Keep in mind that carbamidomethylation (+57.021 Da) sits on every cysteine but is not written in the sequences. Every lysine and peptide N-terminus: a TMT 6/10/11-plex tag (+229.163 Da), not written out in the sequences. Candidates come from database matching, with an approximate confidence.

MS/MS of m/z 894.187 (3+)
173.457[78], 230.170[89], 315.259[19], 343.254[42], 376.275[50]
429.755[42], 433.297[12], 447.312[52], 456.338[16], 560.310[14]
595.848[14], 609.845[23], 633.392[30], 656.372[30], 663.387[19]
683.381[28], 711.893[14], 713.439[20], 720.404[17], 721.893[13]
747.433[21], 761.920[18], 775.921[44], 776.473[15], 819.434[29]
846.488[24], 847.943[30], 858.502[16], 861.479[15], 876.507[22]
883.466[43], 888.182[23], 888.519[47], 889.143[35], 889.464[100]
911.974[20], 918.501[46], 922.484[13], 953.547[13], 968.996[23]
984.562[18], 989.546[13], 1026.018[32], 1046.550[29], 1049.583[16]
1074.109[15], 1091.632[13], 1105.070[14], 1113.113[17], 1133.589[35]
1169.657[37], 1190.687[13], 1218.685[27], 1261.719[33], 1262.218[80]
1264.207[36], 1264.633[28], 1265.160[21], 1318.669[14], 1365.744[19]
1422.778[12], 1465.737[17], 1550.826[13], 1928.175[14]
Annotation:
* 376.28 = y1 +K
* 433.30 = y2 +G
* 663.39 = y4 +ET
* 776.47 = y5 +L
* 846.49 = y11++
* 984.56 = y13++ +YI
* 1113.11 = y15++ +QE
* 1169.66 = y16++ +L
* 343.25 = b1 +I
* 456.34 = b2 +L
* 713.44 = b4 +QE
* 876.51 = b5 +Y
* 1218.69 = b8 +ITQ
* 1074.11 = b14++
* 315.26 = a1
* 888.18 = prec-H2O+++
* 888.52 = prec-NH3+++
* 230.17 = intact tag
Potential peptides:
1) ILQEYITQQSNKLETGK [firm]
Theoretical neutral mass: 2679.5416 Da
Matched intensity: 29%
Bonds covered: 11 of 16
Protein match: AP-1 complex subunit mu-2 (AP1M2, Q9Y6Q5)
Location: 130-146
Precursor neutral mass: 2679.539 Da
Residues whose order the peaks leave open: Q3-E4, T7-Q8, Q9-K12

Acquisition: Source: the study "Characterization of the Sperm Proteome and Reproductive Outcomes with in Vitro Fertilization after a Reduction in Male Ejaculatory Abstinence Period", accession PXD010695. In terms of species, the sample is from Homo sapiens. Recorded for this sample: material: sperm from semen; clinical group: normal. The enzyme used for digestion was trypsin. Measured on Orbitrap Fusion (HCD).